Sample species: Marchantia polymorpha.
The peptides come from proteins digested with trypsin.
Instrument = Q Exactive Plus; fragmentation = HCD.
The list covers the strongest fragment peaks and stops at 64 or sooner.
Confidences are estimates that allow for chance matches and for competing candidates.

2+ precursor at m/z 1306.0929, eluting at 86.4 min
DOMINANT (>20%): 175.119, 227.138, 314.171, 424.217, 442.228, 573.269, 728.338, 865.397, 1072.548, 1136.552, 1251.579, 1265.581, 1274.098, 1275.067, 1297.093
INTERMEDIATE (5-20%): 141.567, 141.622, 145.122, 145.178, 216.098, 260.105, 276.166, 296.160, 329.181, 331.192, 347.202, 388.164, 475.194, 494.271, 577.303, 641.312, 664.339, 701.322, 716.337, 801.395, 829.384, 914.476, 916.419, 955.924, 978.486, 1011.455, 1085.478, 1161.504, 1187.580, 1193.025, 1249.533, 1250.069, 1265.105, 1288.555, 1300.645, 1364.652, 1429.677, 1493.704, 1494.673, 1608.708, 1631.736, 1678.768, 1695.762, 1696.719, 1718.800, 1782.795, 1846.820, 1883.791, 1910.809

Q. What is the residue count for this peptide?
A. Number of residues: 23.

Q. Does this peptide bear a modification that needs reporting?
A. Yes, list acetylation on the N-terminus and oxidation on M19.

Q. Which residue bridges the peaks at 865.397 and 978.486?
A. Gap: 113.089 | Match: leucine or isoleucine (L/I) | Residue mass: 113.084

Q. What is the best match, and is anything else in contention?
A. [Acetyl]-ALSQMQQSSDEIDGTLHSM[Oxidation]FATR
Assignment confidence: 99%

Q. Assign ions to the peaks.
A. [(175.119, "y1"), (216.098, "SQ internal"), (227.138, "b2"), (260.105, "QM internal"), (276.166, "y2"), (296.160, "b3-18"), (314.171, "b3"), (329.181, "LSQ internal"), (347.202, "y3"), (388.164, "QMQ internal"), (424.217, "b4-18"), (442.228, "b4"), (475.194, "SQMQ internal"), (494.271, "y4"), (573.269, "b5"), (641.312, "y5"), (664.339, "y6-64"), (701.322, "b6"), (728.338, "y6"), (801.395, "a7"), (829.384, "b7"), (865.397, "y7"), (916.419, "b8"), (955.924, "y17(2+)"), (978.486, "y8"), (1072.548, "y10-64"), (1085.478, "y19(2+)"), (1136.552, "y10"), (1187.580, "y11-64"), (1193.025, "y21(2+)"), (1251.579, "y11"), (1274.098, "precursor-64(2+)"), (1297.093, "precursor-18(2+)"), (1364.652, "y12"), (1493.704, "y13"), (1695.762, "y15"), (1718.800, "y16-64"), (1782.795, "y16")]

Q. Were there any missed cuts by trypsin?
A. Zero missed sites.

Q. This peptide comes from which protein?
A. Glutamate decarboxylase (Mp_3g23860, A0AAF6B451), residues 2 to 24.

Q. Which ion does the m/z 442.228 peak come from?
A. The peak at m/z 442.228 comes from b4, that is, the first 4 residues (ALSQ), charge 1+.

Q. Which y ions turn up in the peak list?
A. y1, y2, y3, y4, y5, y6, y7, y8, y10, y11, y12, y13, y15, y16, y17, y19 and y21.